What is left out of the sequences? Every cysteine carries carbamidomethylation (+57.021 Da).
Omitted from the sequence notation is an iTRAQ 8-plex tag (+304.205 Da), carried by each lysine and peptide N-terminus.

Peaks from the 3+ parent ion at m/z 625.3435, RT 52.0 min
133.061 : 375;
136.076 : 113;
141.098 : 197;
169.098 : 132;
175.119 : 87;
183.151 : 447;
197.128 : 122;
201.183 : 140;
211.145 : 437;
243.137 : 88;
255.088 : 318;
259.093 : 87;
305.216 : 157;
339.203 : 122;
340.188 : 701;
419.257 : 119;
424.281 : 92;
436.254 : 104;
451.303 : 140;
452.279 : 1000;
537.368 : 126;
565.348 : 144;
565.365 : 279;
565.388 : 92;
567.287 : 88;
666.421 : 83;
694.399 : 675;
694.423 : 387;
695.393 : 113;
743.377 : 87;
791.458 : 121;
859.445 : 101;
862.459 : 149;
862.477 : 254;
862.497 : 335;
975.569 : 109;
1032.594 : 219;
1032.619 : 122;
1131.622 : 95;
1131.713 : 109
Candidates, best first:
#1 FIEPAIGVPLEISAN | firm
Calculated monoisotopic mass: 1873.0504 Da | Error: -22.2 ppm | Explained intensity: 49% | Bonds covered: 8 of 14 | Measured neutral mass: 1873.009 Da | Order not shown by the fragments: V8-A14
Peak labels:
133.06  y1
339.20  internal PAIG
340.19  internal IEP
424.28  a1
452.28  b1
537.37  a2
565.37  b2
666.42  a3
694.40  b3
791.46  b4
862.50  b5
975.57  b6
1032.59  b7

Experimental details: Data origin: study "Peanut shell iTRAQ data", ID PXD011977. The biological source of the sample is Arachis hypogaea. Experimental condition: run type: fraction series; material: shell; extract: high-pH reversed-phase peptide fraction; itraq channels: mixed treatment conditions. The proteins were cleaved with trypsin. Measured on TripleTOF 5600.